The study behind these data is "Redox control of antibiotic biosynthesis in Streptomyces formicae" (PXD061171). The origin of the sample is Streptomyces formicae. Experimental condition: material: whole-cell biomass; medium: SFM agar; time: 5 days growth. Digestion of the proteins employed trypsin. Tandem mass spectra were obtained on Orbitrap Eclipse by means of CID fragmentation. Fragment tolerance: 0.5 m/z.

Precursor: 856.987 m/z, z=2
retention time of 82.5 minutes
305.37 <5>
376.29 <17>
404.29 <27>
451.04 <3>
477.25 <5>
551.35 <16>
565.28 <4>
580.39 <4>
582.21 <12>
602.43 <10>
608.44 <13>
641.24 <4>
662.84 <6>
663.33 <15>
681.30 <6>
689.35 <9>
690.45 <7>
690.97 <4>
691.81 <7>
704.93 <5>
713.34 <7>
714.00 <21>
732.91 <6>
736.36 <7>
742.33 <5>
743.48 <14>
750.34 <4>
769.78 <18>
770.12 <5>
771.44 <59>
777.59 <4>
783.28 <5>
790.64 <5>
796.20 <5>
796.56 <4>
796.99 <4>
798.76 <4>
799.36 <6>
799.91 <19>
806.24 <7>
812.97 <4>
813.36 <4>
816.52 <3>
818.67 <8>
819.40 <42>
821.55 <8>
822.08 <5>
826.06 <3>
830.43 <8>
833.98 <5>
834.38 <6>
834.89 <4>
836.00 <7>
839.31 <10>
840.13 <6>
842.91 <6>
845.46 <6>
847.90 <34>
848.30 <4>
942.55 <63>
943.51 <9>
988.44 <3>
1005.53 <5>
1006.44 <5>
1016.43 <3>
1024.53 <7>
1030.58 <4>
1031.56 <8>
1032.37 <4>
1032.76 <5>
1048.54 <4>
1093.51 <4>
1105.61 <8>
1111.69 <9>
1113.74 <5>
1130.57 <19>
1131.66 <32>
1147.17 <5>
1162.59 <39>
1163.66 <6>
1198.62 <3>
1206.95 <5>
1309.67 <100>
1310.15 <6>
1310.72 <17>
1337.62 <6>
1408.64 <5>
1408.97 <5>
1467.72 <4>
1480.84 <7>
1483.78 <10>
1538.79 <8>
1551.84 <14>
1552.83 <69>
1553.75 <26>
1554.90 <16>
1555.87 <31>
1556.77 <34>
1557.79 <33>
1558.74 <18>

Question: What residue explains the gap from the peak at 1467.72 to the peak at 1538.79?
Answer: That is a gap of 71.07, so it matches alanine (A) (residue mass 71.04).

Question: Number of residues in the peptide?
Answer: Peptide length = 14 residues.

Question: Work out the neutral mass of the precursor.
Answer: With 1.00728 as the proton mass, (m/z − 1.00728) × 2 = 1711.959 Da.

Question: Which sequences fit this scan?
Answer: [+304.2071]-VFGYPSGVGSLVAR
Estimated confidence: 99%

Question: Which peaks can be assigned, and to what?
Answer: 1309.67 (y13), 942.55 (y10), 771.44 (b4), 1162.59 (y12), 847.90 (precursor-H2O^2), 404.29 (b1), 376.29 (a1), 551.35 (b2), 743.48 (a4), 608.44 (b3), 582.21 (y12^2), 602.43 (y6), 943.51 (y10 M+1), 1111.69 (b8), 1105.61 (y11), 1538.79 (b13), 845.46 (y9), 1163.66 (y12 M+1), 580.39 (a3), 1467.72 (b12), 1093.51 (b8-H2O)

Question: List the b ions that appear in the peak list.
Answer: b1, b2, b3, b4, b8, b12 and b13.